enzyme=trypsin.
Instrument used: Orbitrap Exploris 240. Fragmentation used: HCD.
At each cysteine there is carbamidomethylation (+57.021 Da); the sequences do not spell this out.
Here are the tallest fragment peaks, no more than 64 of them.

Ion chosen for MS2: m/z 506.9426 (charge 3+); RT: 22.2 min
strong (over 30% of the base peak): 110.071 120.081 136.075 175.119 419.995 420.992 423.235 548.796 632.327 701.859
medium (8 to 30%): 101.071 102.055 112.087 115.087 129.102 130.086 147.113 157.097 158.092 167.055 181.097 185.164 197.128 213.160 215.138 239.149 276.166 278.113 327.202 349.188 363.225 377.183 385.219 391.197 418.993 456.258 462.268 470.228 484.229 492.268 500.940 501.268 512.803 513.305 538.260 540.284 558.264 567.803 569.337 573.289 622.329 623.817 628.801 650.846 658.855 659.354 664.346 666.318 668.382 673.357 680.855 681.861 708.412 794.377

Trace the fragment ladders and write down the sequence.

The precursor at m/z 506.9426 with charge 3+ has a neutral mass of 1517.806 Da.

y ladder, starting at 19.018 for water plus a proton, read from the C-terminus:
y1 175.119: +156.101 = R
y2 276.166: +101.047 = T
y3 423.235: +147.069 = F
y4 538.260: +115.025 = D
y5 666.318: +128.058 = Q
y6 794.377: +128.059 = Q
Beyond the last y ion, up to the whole peptide (MH+): 724.44 = a stretch that the mass alone does not identify

b ladder, read from the N-terminal end, beginning with a proton (1.007):
b? 385.219: +384.212 = a stretch that the mass alone does not identify
b? 456.258: +71.039 = A
b? 569.337: +113.079 = L/I

Given the precursor mass, the b ion at 569.337 and the y ion at 794.377 break bonds that are 156.11 apart: R

Combined: (384.212 Da)ALRQQDFTR. These steps give only the mass of each gap. I and L are not distinguished.

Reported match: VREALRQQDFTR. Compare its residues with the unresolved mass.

384.212: VRE, 384.212 by calculation
Total: 1517.806 Da calculated, 1517.806 Da from the precursor.

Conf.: 0.99
Annotated peaks: 101.071 (imm Q) | 102.055 (imm E) | 112.087 (imm R-NH3) | 120.081 (b2-NH3 2+) | 158.092 (y1-NH3) | 175.119 (y1) | 239.149 (b2-NH3) | 276.166 (y2) | 363.225 (b6 2+) | 385.219 (b3) | 423.235 (y3) | 456.258 (b4) | 500.940 (precursor-H2O 3+) | 501.268 (precursor-NH3 3+) | 538.260 (y4) | 540.284 (b9-NH3 2+) | 548.796 (b9 2+) | 567.803 (y9 2+) | 569.337 (b5) | 622.329 (b10 2+) | 623.817 (y10-NH3 2+) | 632.327 (y10 2+) | 664.346 (b11-NH3 2+) | 666.318 (y5) | 701.859 (y11-NH3 2+) | 708.412 (b6-NH3) | 794.377 (y6)